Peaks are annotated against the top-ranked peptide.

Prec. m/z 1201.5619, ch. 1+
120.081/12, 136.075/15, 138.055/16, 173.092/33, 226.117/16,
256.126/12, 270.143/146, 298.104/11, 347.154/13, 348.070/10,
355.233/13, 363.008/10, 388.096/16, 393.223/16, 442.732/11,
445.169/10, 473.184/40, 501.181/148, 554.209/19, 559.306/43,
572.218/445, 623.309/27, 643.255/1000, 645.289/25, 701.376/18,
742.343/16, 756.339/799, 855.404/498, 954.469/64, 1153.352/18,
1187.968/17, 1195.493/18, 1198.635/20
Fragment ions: 347.154 -> y3, 355.233 -> internal AALV, 388.096 -> b3, 473.184 -> a4, 501.181 -> b4, 554.209 -> b5-H2O, 559.306 -> y5, 572.218 -> b5, 643.255 -> b6, 701.376 -> y7, 756.339 -> b7, 855.404 -> b8, 954.469 -> b9
Peptide: [Acetyl]-DDDIAALVVDN
Chance of being right: 99%
Other candidates: nothing close
Elemental formula: C50H80N12O22 | Share of listed intensity explained: 87% | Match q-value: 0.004 | Protein: Actin, cytoplasmic 1 (Actb, P60710) | Location: 2-12 | Organism: Mus musculus | Measured neutral mass: 1200.555 Da | Stretches of unproven order: D1-D3, D10-N11

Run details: Organism of origin: Mus musculus. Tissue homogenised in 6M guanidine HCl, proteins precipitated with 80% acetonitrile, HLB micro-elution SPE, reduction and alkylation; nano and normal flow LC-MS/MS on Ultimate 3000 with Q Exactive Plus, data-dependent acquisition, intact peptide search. Experimental condition: extract: 80% acetonitrile supernatant, HLB solid phase extraction, reduced and alkylated peptides. No protease digestion was performed before the peptides were measured.